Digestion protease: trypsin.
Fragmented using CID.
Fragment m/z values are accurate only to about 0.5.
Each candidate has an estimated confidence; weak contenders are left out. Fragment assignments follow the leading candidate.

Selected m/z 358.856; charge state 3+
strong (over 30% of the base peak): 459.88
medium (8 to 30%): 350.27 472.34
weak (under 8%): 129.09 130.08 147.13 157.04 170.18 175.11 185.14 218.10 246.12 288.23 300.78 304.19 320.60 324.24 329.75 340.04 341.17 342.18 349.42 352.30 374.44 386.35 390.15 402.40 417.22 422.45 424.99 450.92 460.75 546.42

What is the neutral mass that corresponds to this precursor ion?
That works out to 1073.546 Da: (m/z − 1.00728) × 3.

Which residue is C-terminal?
Arginine (R).

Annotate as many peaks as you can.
{"a2+": 129.09, "b2+": 157.04, "y1+": 175.11, "y5++": 324.24, "b6++": 329.75, "y3+": 417.22, "y7++": 459.88}

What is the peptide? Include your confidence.
GVDRTEIER - confident

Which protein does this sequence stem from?
Elongation factor Tu (tuf, A0A1M5ZS90, Butyrivibrio fibrisolvens), residues 283 to 291.